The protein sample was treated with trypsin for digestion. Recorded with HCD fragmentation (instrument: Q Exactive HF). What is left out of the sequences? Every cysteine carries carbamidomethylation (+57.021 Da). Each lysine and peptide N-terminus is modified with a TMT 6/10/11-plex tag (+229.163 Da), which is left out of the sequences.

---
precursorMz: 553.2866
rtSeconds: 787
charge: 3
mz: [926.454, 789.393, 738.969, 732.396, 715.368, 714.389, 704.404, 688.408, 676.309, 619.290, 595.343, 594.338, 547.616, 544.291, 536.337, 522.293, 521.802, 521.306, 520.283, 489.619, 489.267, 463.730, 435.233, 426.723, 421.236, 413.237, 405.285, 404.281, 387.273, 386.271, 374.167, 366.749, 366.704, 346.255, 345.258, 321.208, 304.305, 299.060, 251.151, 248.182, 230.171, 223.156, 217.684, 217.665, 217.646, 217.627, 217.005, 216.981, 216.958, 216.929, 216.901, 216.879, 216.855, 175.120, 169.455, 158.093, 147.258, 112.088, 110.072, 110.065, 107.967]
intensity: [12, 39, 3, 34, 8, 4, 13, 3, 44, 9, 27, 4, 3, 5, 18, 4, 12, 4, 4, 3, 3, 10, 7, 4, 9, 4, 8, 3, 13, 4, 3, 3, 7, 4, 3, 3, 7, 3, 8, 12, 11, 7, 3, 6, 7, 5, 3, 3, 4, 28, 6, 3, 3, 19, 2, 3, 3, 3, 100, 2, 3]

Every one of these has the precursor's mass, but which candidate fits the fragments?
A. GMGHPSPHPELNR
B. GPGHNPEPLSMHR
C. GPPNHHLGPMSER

C - GPPNHHLGPMSER.

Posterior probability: 99%
Fragment matches:
110.072: imm. H
112.088: imm. R-NH3
158.093: y1-NH3
175.120: y1
223.156: internal HL-CO
230.171: intact tag
251.151: internal HL
366.704: b5^2
374.167: y3-NH3
426.723: b6-NH3^2
435.233: b6^2
463.730: y8^2
520.283: b8^2
547.616: precursor-NH3^3
595.343: b4
619.290: y5
676.309: y6
704.404: a5
714.389: b5-H2O
715.368: b5-NH3
732.396: b5
789.393: y7
926.454: y8